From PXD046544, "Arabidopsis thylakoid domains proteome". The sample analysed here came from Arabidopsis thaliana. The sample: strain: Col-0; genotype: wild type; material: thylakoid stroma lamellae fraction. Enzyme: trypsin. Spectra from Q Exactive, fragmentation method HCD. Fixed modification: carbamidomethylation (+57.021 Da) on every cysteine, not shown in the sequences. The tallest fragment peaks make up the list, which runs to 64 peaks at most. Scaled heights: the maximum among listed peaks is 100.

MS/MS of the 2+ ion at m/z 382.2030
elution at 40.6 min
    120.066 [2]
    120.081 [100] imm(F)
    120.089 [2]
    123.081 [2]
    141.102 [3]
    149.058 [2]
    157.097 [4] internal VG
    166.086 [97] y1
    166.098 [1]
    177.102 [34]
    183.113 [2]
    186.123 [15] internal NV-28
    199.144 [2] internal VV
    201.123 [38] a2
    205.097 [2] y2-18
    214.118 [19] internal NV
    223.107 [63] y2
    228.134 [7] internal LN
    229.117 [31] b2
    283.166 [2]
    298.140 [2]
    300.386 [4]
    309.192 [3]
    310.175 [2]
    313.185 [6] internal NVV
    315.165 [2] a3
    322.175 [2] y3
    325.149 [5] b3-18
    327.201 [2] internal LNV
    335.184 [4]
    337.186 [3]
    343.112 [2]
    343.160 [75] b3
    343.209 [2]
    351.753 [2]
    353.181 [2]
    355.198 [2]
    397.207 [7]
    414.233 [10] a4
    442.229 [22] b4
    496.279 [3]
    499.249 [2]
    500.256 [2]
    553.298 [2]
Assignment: DLNVVGF, probability 0.95
Molecular formula: C35H54N8O11
Monoisotopic mass: 762.3912 Da
Intensity explained: 84%
Bonds covered: 5 of 6
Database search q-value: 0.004
Peptide ends: one end was not made by the enzyme
Order taken from the database: D1-L2